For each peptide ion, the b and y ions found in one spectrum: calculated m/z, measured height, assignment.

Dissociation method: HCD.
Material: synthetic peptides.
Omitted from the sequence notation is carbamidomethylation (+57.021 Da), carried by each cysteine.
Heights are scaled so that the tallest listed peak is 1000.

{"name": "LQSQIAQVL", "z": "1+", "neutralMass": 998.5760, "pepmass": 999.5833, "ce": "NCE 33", "peak_list": [[132.1019, 49, "y1"], [231.1703, 34, "y2"], [242.1499, 1000, "b2"], [329.1819, 823, "b3"], [359.2289, 34, "y3"], [430.2660, 11, "y4"], [457.2405, 588, "b4"], [543.3501, 11, "y5"], [570.3246, 272, "b5"], [641.3617, 164, "b6"], [769.4203, 90, "b7"], [868.4887, 41, "b8"]]}

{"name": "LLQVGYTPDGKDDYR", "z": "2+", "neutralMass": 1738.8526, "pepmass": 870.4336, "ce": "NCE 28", "peak_list": [[175.1190, 121, "y1"], [227.1754, 278, "b2"], [338.1823, 858, "y2"], [355.2340, 820, "b3"], [453.2092, 173, "y3"], [454.3024, 136, "b4"], [483.2198, 79, "y8^2"], [511.3239, 63, "b5"], [568.2361, 40, "y4"], [643.7860, 83, "y11^2"], [674.3872, 62, "b6"], [693.3203, 226, "y12^2"], [753.3526, 542, "y6"], [757.3495, 288, "y13^2"], [775.4349, 80, "b7"], [813.8915, 129, "y14^2"], [868.3795, 155, "y7"], [965.4323, 1000, "y8"], [1066.4800, 456, "y9"], [1229.5433, 253, "y10"], [1286.5648, 854, "y11"], [1385.6332, 367, "y12"], [1402.6849, 201, "b13"], [1513.6918, 59, "y13"]]}

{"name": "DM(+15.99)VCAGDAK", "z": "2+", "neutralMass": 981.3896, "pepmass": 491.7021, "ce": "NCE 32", "peak_list": [[147.1128, 383, "y1"], [218.1499, 662, "y2"], [263.0696, 934, "b2"], [360.6709, 63, "y7^2"], [362.1380, 128, "b3"], [390.1983, 215, "y4"], [461.2354, 357, "y5"], [621.2661, 896, "y6"], [720.3345, 1000, "y7"]]}

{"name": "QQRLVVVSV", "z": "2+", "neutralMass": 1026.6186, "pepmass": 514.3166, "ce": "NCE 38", "peak_list": [[118.0863, 309, "y1"], [205.1183, 819, "y2"], [257.1244, 18, "b2"], [263.6584, 105, "b4^2"], [304.1867, 190, "y3"], [313.1927, 158, "b5^2"], [362.7269, 39, "b6^2"], [403.2551, 34, "y4"], [413.2256, 131, "b3"], [455.7771, 6, "b8^2"], [526.3096, 208, "b4"], [625.3780, 726, "b5"], [724.4464, 1000, "b6"], [771.5087, 20, "y7"], [823.5148, 234, "b7"], [899.5673, 5, "y8"], [910.5469, 45, "b8"]]}

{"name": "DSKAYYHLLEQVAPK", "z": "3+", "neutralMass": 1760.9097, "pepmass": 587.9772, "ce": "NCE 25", "peak_list": [[203.0663, 42, "b2"], [244.1656, 738, "y2"], [315.2027, 124, "y3"], [331.1612, 30, "b3"], [402.1983, 39, "b4"], [414.2711, 26, "y4"], [433.1956, 989, "b7^2"], [489.7376, 638, "b8^2"], [517.8033, 106, "y9^2"], [542.3297, 92, "y5"], [546.2797, 178, "b9^2"], [565.2617, 35, "b5"], [599.3350, 48, "y10^2"], [610.8010, 129, "b10^2"], [671.3723, 408, "y6"], [674.8303, 323, "b11^2"], [680.8666, 203, "y11^2"], [716.3852, 1000, "y12^2"], [724.3644, 216, "b12^2"], [728.3250, 212, "b6"], [759.8830, 383, "b13^2"], [780.4327, 307, "y13^2"], [784.4564, 999, "y7"], [865.3839, 211, "b7"], [897.5404, 551, "y8"]]}